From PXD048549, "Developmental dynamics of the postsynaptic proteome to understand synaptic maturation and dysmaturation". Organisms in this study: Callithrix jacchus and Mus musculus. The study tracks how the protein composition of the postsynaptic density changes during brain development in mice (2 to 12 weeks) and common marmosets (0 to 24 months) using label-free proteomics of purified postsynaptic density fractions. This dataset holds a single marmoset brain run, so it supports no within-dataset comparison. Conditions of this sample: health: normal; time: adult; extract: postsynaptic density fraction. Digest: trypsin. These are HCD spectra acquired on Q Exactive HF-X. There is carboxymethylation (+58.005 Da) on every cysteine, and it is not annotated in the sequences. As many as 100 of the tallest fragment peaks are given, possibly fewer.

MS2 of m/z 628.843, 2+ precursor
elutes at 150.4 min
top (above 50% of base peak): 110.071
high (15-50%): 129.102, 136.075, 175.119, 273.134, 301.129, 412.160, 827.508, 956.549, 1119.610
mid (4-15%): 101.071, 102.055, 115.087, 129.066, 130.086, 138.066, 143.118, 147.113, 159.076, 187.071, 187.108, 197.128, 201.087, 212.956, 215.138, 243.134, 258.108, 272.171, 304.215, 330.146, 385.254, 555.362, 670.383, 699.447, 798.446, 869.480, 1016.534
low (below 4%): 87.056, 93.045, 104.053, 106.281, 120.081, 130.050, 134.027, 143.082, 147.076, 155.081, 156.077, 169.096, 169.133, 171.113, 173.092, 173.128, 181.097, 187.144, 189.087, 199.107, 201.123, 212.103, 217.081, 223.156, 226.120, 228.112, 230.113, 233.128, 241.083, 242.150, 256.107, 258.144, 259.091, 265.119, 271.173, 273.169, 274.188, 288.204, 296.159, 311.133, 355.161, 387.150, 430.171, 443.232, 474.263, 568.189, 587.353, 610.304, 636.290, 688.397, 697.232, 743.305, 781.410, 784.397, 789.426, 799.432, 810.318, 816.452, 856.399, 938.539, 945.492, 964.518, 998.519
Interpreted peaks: 110.07: imm. H; 956.55: y9; 273.13: a2; 301.13: b2; 136.08: imm. Y; 175.12: y1; 827.51: y8; 1119.61: y10; 412.16: b3-H2O; 102.06: imm. E; 129.07: int GA; 101.07: imm. Q; 187.07: int EG; 699.45: y6; 258.11: int EGA; 159.08: int EG-CO; 430.17: b3; 288.20: y2; 938.54: y9-H2O; 242.15: int QI; 271.17: y2-NH3; 856.40: b8; 743.31: b7
Proposed sequence: HYEGAGQILIR, 0.99
Elemental formula: C56H89N17O16; Intensity explained: 56%; Backbone bonds with an ion: 8 of 10; Measured neutral mass: 1255.671 Da
Looks chimeric with: ELAEQTLNNVK, charge 2, m/z 629.84; its peaks: 147.11: y1; 243.13: b2; 474.26: y4; 587.35: y5; 688.40: y6; 816.45: y7; 945.49: y8; 1016.53: y9